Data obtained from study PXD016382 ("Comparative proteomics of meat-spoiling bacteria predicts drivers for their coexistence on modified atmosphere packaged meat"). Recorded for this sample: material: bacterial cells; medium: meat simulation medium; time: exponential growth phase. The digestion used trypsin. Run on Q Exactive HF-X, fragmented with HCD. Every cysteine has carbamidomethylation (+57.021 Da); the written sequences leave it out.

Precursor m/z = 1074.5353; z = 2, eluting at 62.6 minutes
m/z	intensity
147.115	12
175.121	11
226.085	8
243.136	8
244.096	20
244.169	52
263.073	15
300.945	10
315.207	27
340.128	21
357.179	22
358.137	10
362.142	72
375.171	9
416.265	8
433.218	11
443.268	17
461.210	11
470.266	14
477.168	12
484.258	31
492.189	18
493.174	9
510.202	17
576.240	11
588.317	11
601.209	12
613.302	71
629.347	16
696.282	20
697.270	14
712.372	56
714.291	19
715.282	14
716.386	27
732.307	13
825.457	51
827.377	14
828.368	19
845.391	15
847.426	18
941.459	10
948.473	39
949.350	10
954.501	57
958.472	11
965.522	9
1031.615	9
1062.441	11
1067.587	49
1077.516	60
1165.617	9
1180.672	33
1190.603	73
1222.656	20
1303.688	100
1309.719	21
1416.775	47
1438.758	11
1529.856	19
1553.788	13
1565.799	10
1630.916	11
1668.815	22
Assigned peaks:
ion	m/z
y1 +K	147.12
y2 +P	244.17
y3 +A	315.21
y4 +Q	443.27
y5 +W	629.35
y6 +S	716.39
y7 +M	847.43
y8 +T	948.47
y9 +E	1077.52
y10 +L	1190.60
y11 +L	1303.69
y12 +I	1416.78
y13 +L	1529.86
y14 +T	1630.92
b2 +EN	244.10
b3 +N	358.14
b6 +CTL	732.31
b7 +I	845.39
b8 +L	958.47
b2-H2O	226.09
b3-H2O	340.13
b5-H2O	601.21
b6-H2O	714.29
b6-NH3	715.28
b7-H2O	827.38
b7-NH3	828.37
b8-NH3	941.46
internal LE	243.14
internal ETM	362.14
Putative peptide: ENNCTLILLETMSWQAPK
Estimated confidence: strong, 90%
PTMs: only the fixed ones
Chemical formula: C93H150N24O30S2
Error: +7.9 ppm
Matched intensity: 52%
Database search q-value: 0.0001
Source protein: GNAT family N-acetyltransferase (RAK27_00795, A0AAW9JNY3)
Protein positions: 91-108
Organism: Carnobacterium maltaromaticum